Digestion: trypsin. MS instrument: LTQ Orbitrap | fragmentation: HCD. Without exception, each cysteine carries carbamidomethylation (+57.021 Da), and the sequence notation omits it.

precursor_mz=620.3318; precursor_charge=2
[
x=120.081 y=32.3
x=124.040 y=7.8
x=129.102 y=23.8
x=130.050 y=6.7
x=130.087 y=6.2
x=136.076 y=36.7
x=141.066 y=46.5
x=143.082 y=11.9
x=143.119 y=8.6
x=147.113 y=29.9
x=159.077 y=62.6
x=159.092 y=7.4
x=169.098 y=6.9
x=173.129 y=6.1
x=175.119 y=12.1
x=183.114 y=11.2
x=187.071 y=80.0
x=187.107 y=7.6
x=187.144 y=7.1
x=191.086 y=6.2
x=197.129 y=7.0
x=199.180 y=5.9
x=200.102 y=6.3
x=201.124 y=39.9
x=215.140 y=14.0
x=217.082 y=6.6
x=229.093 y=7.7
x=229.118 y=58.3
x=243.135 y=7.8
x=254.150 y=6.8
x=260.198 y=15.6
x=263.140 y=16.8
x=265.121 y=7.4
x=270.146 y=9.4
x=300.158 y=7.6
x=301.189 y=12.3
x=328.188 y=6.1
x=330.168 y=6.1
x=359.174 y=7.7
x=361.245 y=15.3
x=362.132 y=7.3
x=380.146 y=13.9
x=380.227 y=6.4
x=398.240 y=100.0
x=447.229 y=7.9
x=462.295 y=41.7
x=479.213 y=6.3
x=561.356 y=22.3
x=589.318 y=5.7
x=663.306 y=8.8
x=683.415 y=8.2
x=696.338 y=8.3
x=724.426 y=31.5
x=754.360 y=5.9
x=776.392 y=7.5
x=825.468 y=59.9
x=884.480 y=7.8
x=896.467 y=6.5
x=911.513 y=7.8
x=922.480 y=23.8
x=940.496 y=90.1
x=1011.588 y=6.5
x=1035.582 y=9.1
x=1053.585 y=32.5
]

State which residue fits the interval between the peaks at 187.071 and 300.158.
Observed difference: 113.087. Matching residue: leucine or isoleucine (L/I). Residue mass: 113.084.

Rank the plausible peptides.
GEIDTYVTTLK
Probability correct: 0.99

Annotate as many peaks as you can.
| m/z | ion |
|---|---|
| 129.102 | y1-H2O+ |
| 130.087 | y1-NH3+ |
| 136.076 | immonium Y |
| 147.113 | y1+ |
| 159.077 | a2+ |
| 173.129 | int(VT-CO) |
| 183.114 | int(VT-H2O) |
| 187.071 | b2+ |
| 187.144 | int(TL-CO) |
| 197.129 | int(TL-H2O) |
| 201.124 | int(VT) |
| 215.140 | int(TL) |
| 217.082 | int(DT) |
| 229.118 | int(ID) |
| 243.135 | int(EI) |
| 260.198 | y2+ |
| 263.140 | int(YV) |
| 265.121 | int(TY) |
| 300.158 | b3+ |
| 330.168 | int(IDT) |
| 361.245 | y3+ |
| 380.146 | int(DTY) |
| 462.295 | y4+ |
| 479.213 | int(DTYV) |
| 561.356 | y5+ |
| 724.426 | y6+ |
| 825.468 | y7+ |
| 922.480 | y8-H2O+ |
| 940.496 | y8+ |
| 1035.582 | y9-H2O+ |
| 1053.585 | y9+ |

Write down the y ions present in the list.
y1, y2, y3, y4, y5, y6, y7, y8 and y9.

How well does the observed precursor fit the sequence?
A theoretical m/z of 620.3270 puts the error at +7.7 ppm.

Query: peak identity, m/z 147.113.
That's y1+ at m/z 147.113, in other words the last residue (K), charge 1+.

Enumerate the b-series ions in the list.
b2 and b3.